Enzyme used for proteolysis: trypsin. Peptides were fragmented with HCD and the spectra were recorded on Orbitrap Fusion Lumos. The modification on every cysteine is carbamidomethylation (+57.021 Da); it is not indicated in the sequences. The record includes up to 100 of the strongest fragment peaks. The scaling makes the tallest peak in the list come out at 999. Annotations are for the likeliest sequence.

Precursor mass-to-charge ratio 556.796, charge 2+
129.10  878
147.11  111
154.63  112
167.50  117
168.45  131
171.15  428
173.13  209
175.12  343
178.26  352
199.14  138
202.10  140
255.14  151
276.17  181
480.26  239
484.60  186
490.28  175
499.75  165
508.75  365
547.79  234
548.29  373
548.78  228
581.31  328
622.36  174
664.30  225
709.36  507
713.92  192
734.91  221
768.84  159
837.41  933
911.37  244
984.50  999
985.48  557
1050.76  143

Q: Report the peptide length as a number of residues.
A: Residues: 9.

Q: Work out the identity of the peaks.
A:
y1 +R	175.12
y4 +AAY	480.26
y5 +T	581.31
y6 +Q	709.36
y7 +Q	837.41
y8 +F	984.50
b2 +KF	276.17
precursor-H2O++	547.79
precursor-NH3++	548.29

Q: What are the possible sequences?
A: KFQQTAAYR
How sure: high, 99%

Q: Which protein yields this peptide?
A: Leucine zipper transcription factor-like protein 1 (Lztfl1, Q9JHQ5), residues 264 to 272.

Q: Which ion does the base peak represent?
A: The peak at m/z 984.50 comes from y8, that is, the last 8 residues (FQQTAAYR), charge 1+.

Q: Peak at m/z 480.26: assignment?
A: m/z 480.26 = y4; the last 4 residues (AAYR), charge 1+.